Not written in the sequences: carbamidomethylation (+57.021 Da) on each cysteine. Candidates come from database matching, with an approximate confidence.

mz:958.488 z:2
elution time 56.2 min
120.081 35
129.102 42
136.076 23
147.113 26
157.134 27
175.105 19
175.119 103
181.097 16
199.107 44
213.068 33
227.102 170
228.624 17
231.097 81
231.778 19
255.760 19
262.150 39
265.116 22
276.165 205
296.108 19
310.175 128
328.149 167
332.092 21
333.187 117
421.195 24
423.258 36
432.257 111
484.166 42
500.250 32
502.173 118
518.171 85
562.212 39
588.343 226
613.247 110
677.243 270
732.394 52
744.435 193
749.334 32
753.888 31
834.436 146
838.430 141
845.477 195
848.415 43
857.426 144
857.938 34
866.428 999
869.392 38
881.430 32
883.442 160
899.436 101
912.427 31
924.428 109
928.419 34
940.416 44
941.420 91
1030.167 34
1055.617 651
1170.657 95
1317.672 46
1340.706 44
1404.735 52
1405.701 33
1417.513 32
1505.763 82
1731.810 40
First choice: ALPETSM[Oxidation]DPITGVGVVASR (confidence 99%)
PTMs: oxidation on M7
Molecular formula: C81H138N22O29S
Calculated mass: 1914.9721 Da
Organism: Homo sapiens
Neutral mass: 1914.961 Da
Peak annotations: 866.43 y17++; 1055.62 y11+; 677.24 internal PETSM[Oxidation]D; 588.34 y6+; 845.48 y9+; 744.44 y8+; 227.10 internal PE; 328.15 internal PET; 834.44 y17-CH4SO++; 857.43 y17-H2O++; 333.19 y3+; 432.26 y4+; 175.12 y1+; 1170.66 y12+; 1505.76 y15+; 231.10 internal ET; 1404.74 y14+; 1317.67 y13+; 940.42 b9-H2O+; 1340.71 y14-CH4SO+; 199.11 internal PE-CO; 562.21 internal PETSM[Oxidation]; 262.15 y2+; 157.13 a2+

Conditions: The origin of the sample is Homo sapiens. Frag. method: HCD.